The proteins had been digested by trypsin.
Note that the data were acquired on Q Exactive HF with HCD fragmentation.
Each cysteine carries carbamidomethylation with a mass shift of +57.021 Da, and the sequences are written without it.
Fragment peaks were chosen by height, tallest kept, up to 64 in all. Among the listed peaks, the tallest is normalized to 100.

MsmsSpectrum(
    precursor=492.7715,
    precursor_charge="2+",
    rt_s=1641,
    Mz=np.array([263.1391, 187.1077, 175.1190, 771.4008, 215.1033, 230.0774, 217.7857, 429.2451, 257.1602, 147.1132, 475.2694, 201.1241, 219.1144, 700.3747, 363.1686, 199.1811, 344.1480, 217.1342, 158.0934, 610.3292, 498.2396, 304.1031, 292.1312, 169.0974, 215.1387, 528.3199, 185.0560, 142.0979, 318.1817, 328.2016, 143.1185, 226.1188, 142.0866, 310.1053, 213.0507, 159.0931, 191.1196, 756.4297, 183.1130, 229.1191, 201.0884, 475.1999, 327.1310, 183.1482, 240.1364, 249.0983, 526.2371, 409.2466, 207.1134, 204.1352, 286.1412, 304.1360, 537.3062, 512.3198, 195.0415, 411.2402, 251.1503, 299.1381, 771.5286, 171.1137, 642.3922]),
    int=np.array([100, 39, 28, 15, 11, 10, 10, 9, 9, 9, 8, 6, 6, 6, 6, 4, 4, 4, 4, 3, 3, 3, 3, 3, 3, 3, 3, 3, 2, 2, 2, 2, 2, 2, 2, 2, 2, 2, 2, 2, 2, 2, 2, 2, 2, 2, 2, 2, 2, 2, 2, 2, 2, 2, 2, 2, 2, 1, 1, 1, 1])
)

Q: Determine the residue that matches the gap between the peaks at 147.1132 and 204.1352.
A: The peaks are 57.0220 apart, matching glycine (G) with residue mass 57.0215.

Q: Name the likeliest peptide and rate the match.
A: LDDIVPQGK [confident]

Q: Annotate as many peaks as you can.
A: y1 = 147.11; y2 = 204.14; y4 = 429.25; y5 = 528.32; y7 = 756.43; b2 = 229.12; b3 = 344.15; y2-NH3 = 187.11; y4-H2O = 411.24; a2 = 201.12

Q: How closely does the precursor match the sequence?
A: The m/z calculates to 492.7717, so the error is -0.3 ppm.

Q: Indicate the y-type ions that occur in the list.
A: y1, y2, y4, y5 and y7.